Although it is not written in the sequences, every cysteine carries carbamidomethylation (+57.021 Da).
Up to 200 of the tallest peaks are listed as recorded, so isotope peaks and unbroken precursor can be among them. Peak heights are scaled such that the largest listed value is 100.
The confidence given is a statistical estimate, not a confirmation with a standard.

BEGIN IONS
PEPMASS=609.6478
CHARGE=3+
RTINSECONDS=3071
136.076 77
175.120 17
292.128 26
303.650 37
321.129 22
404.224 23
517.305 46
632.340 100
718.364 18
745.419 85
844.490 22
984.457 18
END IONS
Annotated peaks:
y_1 +R	175.120
y_3 +TQ	404.224
y_4 +L	517.305
y_5 +D	632.340
y_6 +L	745.419
y_7 +V	844.490
b_2 +YQ	292.128
Imm-Y	136.076
Top candidate: YQIASYQEVLDLTQR
Estimated confidence: very high
Molecular formula: C81H127N21O27
Calculated mass: 1825.9210 Da
Precursor error: +0.3 ppm
Explained intensity: 81%
Cleavages seen: 7 of 14
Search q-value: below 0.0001
Taxon: Amycolatopsis mediterranei
Observed mass: 1825.922 Da
Stretches of unproven order: Y1-Q2, I3-E8, T13-Q14

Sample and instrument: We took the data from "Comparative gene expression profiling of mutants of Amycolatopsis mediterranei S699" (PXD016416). The sample was sourced from Amycolatopsis mediterranei S699. Experimental condition: material: cells. The proteins had been digested by trypsin. MS/MS acquired on Q Exactive.